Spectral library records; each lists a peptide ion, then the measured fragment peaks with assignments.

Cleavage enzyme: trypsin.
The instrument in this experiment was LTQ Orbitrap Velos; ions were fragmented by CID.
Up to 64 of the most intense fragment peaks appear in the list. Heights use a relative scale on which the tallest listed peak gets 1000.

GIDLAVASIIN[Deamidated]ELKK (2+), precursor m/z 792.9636
1310.719;63 "b13", 1292.722;40
1197.637;49 "b12", 1186.706;285 "y11"
1115.669;632 "y10", 1097.662;43 "y10-H2O"
1068.589;74 "b11", 1047.537;38
1040.050;188, 1016.599;1000 "y9"
1009.579;76, 998.593;48 "y9-H2O"
953.584;43, 945.562;659 "y8"
914.458;37, 899.435;41
887.439;45, 858.529;192 "y7"
840.481;82 "b9", 822.472;162 "b9-H2O"
814.387;51, 778.725;37
778.386;50, 778.061;63
775.456;52, 751.437;85
745.445;382 "y6", 727.397;76 "b8"
719.028;152, 718.696;194
718.359;133, 709.393;51 "b8-H2O"
707.912;232 "y13(2+)", 694.375;37
694.030;56, 693.702;70
684.844;80, 662.380;45
652.367;61, 650.398;213 "y12(2+)"
640.367;218 "b7", 632.362;254 "y5"
612.373;47 "a7", 593.856;57 "y11(2+)"
569.329;197 "b6", 551.319;49 "b6-H2O"
541.346;62, 527.285;78
524.312;49, 517.334;293 "y4"
499.326;38 "y4-H2O", 470.261;256 "b5"
467.284;39, 456.247;106
442.266;118 "a5", 438.235;68
425.240;38, 410.238;40
399.223;72 "b4", 388.290;47 "y3"
371.229;56 "a4", 368.219;47
357.176;133, 286.139;94 "b3"
Reliability: 99%

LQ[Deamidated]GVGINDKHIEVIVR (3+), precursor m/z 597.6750
922.569;37, 897.523;49
892.471;61, 874.461;31
865.530;43 "y7", 839.466;105 "y15(2+)"
808.956;29 "b15(2+)", 799.423;47
798.395;71 "b8", 793.404;71
779.946;34, 774.946;1000 "y14(2+)"
766.436;31 "y14-NH3(2+)", 746.434;65 "y13(2+)"
728.465;84 "y6", 727.038;35
710.418;35, 696.901;854 "y12(2+)"
688.396;33, 678.379;41
668.891;67 "y11(2+) M+1", 668.390;65 "y11(2+)"
657.360;54, 653.341;52 "b12(2+)"
648.356;44, 644.406;37
615.381;202 "y5", 611.847;103 "y10(2+)"
587.812;72, 587.274;29
586.845;99, 584.994;384
580.320;38 "b11-H2O(2+) M+1", 579.817;31 "b11-H2O(2+)"
577.332;47, 574.824;98
562.261;33, 559.980;111 "y15(3+)"
556.318;45, 554.311;37
553.977;31, 533.839;34
532.277;57 "b10(2+)", 523.276;35 "b10-H2O(2+)"
516.966;670 "y14(3+)", 498.799;123
497.313;204 "y8(2+)", 486.339;76 "y4"
476.283;59, 467.246;59
464.248;37, 449.264;109
446.740;34, 437.735;51
433.265;139 "y7(2+)", 399.223;67 "b4"
393.223;35, 378.725;35
371.229;134 "a4", 300.155;88 "b3"
274.188;29 "y2", 272.171;44
243.133;132 "b2", 215.139;115 "a2"
Reliability: 99%